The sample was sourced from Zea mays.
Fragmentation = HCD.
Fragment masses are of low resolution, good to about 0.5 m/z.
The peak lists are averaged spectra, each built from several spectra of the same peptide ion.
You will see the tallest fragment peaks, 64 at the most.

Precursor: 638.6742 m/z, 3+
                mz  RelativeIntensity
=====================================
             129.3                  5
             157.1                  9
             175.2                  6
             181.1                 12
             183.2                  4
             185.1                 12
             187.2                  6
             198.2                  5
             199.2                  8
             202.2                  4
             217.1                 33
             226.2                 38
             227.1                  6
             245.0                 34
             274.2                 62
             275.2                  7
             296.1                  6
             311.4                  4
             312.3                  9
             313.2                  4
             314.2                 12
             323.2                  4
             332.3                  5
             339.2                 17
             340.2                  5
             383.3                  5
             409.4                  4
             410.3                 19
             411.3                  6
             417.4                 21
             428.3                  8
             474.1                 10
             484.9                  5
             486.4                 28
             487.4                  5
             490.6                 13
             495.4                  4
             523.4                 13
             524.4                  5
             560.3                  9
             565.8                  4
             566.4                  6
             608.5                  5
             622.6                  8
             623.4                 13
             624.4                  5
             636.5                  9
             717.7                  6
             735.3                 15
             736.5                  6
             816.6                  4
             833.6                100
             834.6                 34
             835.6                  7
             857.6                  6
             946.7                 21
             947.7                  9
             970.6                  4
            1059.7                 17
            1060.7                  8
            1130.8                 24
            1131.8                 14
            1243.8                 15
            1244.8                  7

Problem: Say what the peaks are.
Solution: 175.2 [y1], 274.2 [y2], 486.4 [y4], 623.4 [y5], 312.3 [y5++], 833.6 [y7], 417.4 [y7++], 946.7 [y8], 474.1 [y8++], 1059.7 [y9], 1130.8 [y10], 1243.8 [y11], 622.6 [y11++], 735.3 [y13++], 490.6 [y13+++], 245.0 [b2], 332.3 [b3], 484.9 [b9++], 157.1 [y1-H2O], 816.6 [y7-NH3], 314.2 [b3-H2O], 217.1 [a2], 487.4 [y4 M+1], 624.4 [y5 M+1], 834.6 [y7 M+1], 947.7 [y8 M+1], 1060.7 [y9 M+1], 1131.8 [y10 M+1], 1244.8 [y11 M+1]

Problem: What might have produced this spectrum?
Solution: DESNPQIALLPLHPDVR
Confidence: confident
Close rivals: none in contention